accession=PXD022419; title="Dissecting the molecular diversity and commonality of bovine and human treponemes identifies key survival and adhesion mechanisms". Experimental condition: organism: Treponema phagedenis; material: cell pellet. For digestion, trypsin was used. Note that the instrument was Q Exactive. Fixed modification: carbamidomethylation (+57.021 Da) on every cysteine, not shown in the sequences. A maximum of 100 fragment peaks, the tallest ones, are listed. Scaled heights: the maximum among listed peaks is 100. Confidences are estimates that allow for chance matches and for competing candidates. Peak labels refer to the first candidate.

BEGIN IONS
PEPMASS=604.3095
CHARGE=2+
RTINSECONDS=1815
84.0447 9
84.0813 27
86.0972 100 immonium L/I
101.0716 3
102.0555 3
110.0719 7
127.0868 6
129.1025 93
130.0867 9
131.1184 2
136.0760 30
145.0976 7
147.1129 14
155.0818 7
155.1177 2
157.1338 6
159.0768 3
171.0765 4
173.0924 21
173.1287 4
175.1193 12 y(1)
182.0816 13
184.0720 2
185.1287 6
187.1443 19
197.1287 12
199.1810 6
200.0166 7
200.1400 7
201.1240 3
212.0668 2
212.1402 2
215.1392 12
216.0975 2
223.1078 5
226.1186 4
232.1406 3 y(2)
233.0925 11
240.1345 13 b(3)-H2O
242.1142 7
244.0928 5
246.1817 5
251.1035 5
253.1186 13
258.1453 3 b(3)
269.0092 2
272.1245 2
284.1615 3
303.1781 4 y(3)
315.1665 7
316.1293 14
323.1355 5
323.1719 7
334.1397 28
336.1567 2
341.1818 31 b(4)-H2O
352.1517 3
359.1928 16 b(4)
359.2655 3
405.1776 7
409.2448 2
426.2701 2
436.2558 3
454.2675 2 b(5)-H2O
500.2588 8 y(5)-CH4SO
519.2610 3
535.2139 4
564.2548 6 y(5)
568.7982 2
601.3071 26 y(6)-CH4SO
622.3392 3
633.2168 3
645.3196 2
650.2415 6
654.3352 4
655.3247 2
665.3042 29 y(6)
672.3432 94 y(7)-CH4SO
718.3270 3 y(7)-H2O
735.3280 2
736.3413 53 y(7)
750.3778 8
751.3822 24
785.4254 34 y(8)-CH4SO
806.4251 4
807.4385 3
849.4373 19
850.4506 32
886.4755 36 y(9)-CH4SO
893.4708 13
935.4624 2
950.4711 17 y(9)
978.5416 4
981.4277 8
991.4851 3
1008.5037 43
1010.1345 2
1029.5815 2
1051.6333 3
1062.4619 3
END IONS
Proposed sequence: GSITIATNM[Oxidation]AGR
Estimated confidence: 99%
Other candidates: none found
Mass error: +1.5 ppm
Share of listed intensity explained: 41%
Bond coverage: 8 of 11
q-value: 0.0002
From protein: Protein translocase subunit SecA (secA, A0AAE6M922)
Neutral mass: 1206.604 Da
Residues the ladder does not order: G1-I3, N8-M9